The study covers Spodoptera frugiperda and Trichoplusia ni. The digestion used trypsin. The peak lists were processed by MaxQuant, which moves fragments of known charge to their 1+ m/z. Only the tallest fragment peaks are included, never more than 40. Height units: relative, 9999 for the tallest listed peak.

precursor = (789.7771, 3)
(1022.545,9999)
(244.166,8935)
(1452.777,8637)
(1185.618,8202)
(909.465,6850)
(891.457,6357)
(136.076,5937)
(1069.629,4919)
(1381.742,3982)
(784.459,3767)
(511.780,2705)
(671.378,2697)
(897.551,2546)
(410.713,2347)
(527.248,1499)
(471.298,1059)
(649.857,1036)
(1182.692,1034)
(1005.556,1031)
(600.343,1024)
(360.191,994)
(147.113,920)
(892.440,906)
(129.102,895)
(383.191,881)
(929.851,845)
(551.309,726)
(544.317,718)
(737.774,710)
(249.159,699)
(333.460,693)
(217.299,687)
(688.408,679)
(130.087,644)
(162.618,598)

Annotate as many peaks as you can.
147.113 is y1; 244.166 is y2; 471.298 is y5; 600.343 is y6; 671.378 is y7; 784.459 is y8; 897.551 is y9; 1069.629 is y11; 1182.692 is y12; 527.248 is b5; 909.465 is b9; 1022.545 is b10; 1185.618 is b11; 129.102 is y1-H2O; 130.087 is y1-NH3; 891.457 is b9-H2O; 892.440 is b9-NH3; 1381.742 is b13-H2O; 1452.777 is b14-H2O; 136.076 is imm. Y

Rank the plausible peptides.
PAEQTPLTALYLTALLAEAGVPK - 99%